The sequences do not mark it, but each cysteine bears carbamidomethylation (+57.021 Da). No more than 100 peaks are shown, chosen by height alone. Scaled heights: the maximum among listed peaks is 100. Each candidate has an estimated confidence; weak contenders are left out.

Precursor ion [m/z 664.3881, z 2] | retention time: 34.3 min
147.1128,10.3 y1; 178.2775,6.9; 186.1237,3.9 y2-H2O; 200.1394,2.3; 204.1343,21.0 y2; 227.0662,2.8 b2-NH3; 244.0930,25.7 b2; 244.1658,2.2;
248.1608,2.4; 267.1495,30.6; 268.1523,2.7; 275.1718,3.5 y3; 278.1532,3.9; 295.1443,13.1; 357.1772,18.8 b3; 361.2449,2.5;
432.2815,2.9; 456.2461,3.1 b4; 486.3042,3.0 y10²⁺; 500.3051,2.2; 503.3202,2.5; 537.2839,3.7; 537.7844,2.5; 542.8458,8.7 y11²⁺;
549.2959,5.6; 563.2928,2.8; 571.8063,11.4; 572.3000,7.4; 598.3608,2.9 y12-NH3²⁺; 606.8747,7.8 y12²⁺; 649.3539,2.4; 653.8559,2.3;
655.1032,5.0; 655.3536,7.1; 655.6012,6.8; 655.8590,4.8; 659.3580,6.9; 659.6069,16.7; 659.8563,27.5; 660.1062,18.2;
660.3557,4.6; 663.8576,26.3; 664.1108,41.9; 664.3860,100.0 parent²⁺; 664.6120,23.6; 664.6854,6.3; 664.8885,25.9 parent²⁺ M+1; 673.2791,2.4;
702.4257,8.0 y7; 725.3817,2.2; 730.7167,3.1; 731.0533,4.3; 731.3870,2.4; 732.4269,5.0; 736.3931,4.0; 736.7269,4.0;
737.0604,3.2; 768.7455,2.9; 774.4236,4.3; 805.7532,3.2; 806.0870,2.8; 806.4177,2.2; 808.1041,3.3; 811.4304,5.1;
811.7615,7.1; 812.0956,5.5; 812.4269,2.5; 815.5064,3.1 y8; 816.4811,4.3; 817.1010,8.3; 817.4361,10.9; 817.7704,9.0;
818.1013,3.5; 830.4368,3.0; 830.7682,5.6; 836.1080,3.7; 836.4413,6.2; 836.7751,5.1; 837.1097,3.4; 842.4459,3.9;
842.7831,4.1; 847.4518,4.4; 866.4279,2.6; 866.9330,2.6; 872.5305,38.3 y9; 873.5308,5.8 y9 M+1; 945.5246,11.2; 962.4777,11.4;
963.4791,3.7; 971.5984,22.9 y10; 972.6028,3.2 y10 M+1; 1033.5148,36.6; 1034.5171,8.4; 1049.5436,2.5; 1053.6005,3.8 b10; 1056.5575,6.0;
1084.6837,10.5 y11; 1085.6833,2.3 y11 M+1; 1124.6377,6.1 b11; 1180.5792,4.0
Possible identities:
- DQLVGLGRTLAGK	0.99
Modified residues: none
Chemical formula: C57H102N18O18
Bonds covered: 9 of 12
Protein: Elongator complex protein 1 (ELP1, O95163)
Position in protein: 1043-1055
Species: Homo sapiens
Observed mass: 1326.762 Da
Looks chimeric with: FFADDTQAALTK, charge 2, m/z 664.33; its peaks: y2 248.16, b2 295.14, y3 361.24, y4 432.28, y5 503.32, y7 732.43, y8 847.45, y9 962.48, y10 1033.51, y11 1180.58

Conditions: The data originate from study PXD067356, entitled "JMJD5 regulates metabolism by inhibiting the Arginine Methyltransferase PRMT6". Organisms in this study: Homo sapiens and Mus musculus. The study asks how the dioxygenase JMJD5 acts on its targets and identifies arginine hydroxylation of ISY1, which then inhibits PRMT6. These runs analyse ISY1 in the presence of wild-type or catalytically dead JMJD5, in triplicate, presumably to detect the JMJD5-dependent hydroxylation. The sample: genotype: JMJD5 catalytically dead mutant. Digested with trypsin. Mass spectrometer Orbitrap Fusion Lumos, fragmentation HCD.